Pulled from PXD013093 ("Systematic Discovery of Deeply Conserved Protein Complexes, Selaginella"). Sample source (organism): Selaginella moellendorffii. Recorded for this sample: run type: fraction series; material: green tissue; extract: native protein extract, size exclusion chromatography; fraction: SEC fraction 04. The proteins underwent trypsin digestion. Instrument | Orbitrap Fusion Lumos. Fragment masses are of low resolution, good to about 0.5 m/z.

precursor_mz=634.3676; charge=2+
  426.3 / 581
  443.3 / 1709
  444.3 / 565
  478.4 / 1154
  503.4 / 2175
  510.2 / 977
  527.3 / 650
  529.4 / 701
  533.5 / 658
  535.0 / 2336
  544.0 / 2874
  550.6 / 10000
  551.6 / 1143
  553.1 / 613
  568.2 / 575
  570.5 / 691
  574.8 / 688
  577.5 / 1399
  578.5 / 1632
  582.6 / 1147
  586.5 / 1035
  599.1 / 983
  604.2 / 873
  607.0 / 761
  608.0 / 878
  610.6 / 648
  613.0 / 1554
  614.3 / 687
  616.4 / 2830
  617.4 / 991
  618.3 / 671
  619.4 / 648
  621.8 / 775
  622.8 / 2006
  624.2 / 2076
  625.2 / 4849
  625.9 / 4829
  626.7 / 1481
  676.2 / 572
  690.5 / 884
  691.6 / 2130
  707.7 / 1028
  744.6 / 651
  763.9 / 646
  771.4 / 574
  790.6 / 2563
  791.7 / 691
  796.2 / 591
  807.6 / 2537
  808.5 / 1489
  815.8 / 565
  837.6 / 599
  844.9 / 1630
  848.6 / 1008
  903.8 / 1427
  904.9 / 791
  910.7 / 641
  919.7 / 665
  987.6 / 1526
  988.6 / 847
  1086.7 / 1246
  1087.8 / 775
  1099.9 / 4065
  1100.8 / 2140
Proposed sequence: PAPVLVLNESTK
Posterior probability: 0.90
Other candidates: none found
Modifications: none; Calculated monoisotopic mass: 1266.7184 Da; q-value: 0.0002; Order not fixed by the main ion series: P1-A2, P3-V4, N8-K12
Fragment assignments:
  478.4 b5
  550.6 y10++
  577.5 b6
  578.5 y5
  625.2 precursor-H2O++
  690.5 b7
  691.6 y6
  790.6 y7
  791.7 y7 M+1
  903.8 y8
  904.9 y8 M+1
  1099.9 y10
  1100.8 y10 M+1